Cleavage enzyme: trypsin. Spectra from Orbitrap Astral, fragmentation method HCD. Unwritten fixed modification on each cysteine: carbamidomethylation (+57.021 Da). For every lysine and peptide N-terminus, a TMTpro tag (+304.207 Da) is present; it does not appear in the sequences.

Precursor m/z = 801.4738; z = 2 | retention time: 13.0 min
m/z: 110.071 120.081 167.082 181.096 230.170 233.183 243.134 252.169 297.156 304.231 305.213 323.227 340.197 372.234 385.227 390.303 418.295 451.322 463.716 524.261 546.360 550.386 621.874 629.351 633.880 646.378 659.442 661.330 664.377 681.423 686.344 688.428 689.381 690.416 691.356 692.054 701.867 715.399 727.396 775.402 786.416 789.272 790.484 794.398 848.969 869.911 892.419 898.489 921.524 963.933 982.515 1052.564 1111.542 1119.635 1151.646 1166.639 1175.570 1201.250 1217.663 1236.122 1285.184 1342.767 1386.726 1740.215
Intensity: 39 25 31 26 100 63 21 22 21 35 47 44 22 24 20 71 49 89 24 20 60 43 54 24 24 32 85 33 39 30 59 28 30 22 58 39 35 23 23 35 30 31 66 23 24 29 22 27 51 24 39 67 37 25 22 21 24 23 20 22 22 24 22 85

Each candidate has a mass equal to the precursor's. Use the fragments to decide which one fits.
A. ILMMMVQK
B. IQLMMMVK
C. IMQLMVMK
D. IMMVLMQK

B
Matched b and y ions: 3 for A, 10 for B, 6 for C and 3 for D.

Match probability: 99%
Annotated peaks: {"305.213": "intact tag", "390.303": "a1", "418.295": "b1", "451.322": "y1", "546.360": "b2", "550.386": "y2", "659.442": "b3", "681.423": "y3", "790.484": "b4", "921.524": "b5", "1052.564": "b6", "1151.646": "b7"}